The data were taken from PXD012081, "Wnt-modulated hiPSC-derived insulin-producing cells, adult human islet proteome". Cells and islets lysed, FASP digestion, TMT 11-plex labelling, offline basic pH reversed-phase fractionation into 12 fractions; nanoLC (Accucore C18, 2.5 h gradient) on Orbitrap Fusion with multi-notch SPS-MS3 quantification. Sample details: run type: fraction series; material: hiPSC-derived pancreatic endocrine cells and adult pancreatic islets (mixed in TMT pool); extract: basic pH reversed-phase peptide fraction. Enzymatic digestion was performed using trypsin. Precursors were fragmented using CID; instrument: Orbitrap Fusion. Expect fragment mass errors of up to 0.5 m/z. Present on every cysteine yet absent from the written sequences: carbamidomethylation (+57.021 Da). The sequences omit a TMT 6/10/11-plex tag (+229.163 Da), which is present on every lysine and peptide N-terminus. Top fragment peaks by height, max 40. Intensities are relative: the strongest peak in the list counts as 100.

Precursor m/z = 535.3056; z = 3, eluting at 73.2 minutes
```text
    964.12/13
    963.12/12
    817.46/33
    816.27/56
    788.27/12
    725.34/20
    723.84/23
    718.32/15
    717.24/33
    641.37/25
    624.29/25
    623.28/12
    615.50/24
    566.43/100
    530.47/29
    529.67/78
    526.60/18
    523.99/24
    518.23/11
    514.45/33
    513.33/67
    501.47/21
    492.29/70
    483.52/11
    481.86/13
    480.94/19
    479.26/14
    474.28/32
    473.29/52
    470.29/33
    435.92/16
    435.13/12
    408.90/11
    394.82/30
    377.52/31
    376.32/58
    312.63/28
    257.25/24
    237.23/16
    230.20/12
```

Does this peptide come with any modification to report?
No modifications to list.

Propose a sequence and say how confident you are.
IMENVFQHK (very strong, 99%)

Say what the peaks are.
y1 at 376.32 | y2 at 513.33 | y2++ at 257.25 | y3 at 641.37 | y4++ at 394.82 | y6++ at 501.47 | b4 at 717.24 | b5++ at 408.90 | y3-NH3 at 624.29 | b6-H2O++ at 473.29 | y3-H2O or y8-NH3++ at 623.28 | precursor-H2O+++ at 529.67 | b4 iso1 at 718.32

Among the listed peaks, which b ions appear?
b4 and b5.

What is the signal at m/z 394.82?
m/z 394.82 = y4++; the last 4 residues (FQHK), charge 2+.